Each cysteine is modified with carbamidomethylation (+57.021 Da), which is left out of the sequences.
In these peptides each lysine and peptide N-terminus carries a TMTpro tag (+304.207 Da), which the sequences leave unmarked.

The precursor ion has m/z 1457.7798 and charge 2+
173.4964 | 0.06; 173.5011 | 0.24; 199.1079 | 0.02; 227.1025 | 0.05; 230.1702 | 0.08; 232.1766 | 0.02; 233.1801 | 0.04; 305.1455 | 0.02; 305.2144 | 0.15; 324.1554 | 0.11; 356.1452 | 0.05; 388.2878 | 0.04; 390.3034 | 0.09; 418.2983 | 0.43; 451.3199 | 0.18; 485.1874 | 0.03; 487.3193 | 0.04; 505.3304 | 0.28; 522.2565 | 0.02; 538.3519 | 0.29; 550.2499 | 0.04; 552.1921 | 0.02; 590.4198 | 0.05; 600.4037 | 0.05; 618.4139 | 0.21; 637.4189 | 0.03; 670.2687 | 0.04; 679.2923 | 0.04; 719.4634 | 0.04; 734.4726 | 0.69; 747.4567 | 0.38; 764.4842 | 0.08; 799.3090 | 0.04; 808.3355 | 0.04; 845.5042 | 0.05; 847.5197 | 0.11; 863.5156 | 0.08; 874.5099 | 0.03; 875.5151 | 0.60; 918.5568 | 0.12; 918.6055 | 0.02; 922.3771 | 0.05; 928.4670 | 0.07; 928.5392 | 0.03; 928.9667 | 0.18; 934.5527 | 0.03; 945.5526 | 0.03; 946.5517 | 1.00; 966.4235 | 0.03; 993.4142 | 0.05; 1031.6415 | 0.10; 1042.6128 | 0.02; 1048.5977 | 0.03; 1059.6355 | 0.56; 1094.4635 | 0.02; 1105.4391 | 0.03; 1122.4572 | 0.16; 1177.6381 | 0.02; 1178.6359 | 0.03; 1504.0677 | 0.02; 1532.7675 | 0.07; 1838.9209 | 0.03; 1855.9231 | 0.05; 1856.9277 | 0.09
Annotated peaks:
* 451.3199 = y1
* 538.3519 = y2
* 637.4189 = y3
* 734.4726 = y4
* 863.5156 = y5
* 934.5527 = y6
* 1048.5977 = y7
* 1177.6381 = y8
* 1532.7675 = y11
* 1855.9231 = y14
* 928.4670 = y14++
* 418.2983 = b1
* 505.3304 = b2
* 618.4139 = b3
* 747.4567 = b4
* 875.5151 = b5
* 946.5517 = b6
* 1059.6355 = b7
* 845.5042 = y5-H2O
* 487.3193 = b2-H2O
* 600.4037 = b3-H2O
* 928.5392 = b6-H2O
* 1042.6128 = b7-NH3
* 390.3034 = a1
* 590.4198 = a3
* 719.4634 = a4
* 847.5197 = a5
* 918.5568 = a6
* 1031.6415 = a7
* 199.1079 = internal-PE-CO
* 227.1025 = internal-PE
* 324.1554 = internal-PPE
* 356.1452 = internal-EPE
* 485.1874 = internal-EPEE
* 550.2499 = internal-PPEPE
* 670.2687 = internal-PEEENA
* 679.2923 = internal-PPEPEE
* 305.2144 = intact tag
* 1178.6359 = y8 M+1
* 1856.9277 = y14 M+1
Plausible peptides: {"LSLEQALPPEPEEENAEPVSK": "99%"}
Mods: only the fixed ones | Formula: C116[13C]14H210N26[15N]4O44 | Calculated monoisotopic mass: 2913.5468 Da | Bond coverage: 16 of 20 | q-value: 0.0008 | Source protein: FAS-associated factor 1 (Faf1, Q924K2) | Protein positions: 554-574

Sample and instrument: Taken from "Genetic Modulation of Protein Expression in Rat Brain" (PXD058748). Taxon: Rattus norvegicus. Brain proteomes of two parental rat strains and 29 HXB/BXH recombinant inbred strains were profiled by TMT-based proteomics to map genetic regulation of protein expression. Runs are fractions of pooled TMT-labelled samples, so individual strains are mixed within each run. Sample details: material: whole brain. Protease: trypsin. Which instrument and fragmentation? Orbitrap Fusion and HCD.